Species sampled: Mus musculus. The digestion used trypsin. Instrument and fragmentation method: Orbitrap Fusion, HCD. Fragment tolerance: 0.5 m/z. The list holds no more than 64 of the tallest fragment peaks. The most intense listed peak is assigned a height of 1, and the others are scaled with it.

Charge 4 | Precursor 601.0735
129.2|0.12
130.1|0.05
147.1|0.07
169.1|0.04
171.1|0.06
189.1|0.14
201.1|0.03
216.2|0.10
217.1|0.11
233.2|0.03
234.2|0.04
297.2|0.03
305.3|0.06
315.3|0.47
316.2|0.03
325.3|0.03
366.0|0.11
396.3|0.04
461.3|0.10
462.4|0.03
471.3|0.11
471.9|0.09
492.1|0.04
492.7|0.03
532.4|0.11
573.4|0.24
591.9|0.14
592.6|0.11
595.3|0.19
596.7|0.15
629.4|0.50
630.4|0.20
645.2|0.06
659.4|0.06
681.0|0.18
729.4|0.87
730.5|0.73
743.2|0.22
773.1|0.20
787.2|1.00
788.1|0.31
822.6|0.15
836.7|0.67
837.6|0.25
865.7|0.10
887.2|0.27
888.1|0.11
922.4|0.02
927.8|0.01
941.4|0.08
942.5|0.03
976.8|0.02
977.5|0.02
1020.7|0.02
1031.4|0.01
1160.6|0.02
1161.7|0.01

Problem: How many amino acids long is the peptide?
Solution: 24 residues.

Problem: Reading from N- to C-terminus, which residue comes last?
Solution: K = lysine.

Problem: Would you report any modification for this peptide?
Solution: No, there is none to report.

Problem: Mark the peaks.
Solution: 147.1 (y1); 234.2 (y2); 305.3 (y3); 461.3 (y5); 532.4 (y6); 629.4 (y7); 315.3 (y7²⁺); 366.0 (y8²⁺); 471.9 (y10²⁺); 729.4 (y22³⁺); 217.1 (b2); 681.0 (b13²⁺); 787.2 (b15²⁺); 836.7 (b16²⁺); 887.2 (b17²⁺); 591.9 (b17³⁺); 129.2 (y1-H2O); 216.2 (y2-H2O); 189.1 (a2); 596.7 (p-H2O⁴⁺); 462.4 (y5 M+1); 630.4 (y7 M+1)

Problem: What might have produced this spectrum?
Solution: {"SESVRSPGSSRTEVLVTPAGVASK": "secure, 99%"}

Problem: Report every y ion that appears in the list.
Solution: y1, y2, y3, y5, y6, y7, y8, y10 and y22.

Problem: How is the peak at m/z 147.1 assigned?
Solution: The peak at m/z 147.1 belongs to y1, i.e. the last residue (K), charge 1+.

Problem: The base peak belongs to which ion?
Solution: The peak at m/z 787.2 belongs to b15²⁺, i.e. the first 15 residues (SESVRSPGSSRTEVL), charge 2+.

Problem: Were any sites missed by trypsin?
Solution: missed=2; after R5 and R11.